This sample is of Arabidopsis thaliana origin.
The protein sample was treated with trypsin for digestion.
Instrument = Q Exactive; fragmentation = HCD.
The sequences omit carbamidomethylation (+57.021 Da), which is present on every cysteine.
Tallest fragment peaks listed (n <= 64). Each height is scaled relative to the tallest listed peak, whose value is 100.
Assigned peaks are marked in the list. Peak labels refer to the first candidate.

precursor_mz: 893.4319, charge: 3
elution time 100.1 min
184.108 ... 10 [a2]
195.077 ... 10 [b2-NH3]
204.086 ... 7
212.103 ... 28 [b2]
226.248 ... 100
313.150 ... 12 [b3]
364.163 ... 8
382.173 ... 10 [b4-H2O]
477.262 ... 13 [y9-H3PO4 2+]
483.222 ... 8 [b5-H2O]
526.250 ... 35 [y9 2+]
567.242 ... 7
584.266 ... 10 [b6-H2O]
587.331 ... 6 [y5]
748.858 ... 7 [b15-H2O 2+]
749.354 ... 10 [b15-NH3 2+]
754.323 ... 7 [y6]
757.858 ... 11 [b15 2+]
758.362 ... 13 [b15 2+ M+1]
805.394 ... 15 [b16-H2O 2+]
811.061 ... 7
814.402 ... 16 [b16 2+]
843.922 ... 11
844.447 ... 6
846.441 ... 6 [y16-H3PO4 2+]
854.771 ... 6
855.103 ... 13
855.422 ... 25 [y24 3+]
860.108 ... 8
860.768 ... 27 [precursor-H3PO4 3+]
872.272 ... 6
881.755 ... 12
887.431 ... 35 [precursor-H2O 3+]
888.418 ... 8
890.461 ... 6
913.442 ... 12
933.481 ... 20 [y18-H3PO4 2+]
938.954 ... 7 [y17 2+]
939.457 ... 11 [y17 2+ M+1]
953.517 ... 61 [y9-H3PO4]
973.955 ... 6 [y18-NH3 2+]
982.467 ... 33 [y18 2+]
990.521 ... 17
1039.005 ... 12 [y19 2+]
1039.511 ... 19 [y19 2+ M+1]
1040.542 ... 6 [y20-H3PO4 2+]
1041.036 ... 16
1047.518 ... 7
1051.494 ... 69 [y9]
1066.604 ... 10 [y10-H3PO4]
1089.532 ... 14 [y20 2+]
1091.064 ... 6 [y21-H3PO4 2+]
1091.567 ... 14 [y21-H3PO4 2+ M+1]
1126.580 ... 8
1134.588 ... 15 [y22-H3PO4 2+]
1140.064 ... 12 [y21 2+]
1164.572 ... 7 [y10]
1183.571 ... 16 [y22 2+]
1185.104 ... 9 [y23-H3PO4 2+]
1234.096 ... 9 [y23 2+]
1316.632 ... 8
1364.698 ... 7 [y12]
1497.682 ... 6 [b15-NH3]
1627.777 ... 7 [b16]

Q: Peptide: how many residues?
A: It contains 25 residues.

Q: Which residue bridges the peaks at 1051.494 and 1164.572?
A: A residue mass of 113.084, that of leucine or isoleucine (L/I), matches the observed gap of 113.078.

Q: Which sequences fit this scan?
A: NPTSTTISSSSNHSLLPSIS[Phospho]NLANR [0.95]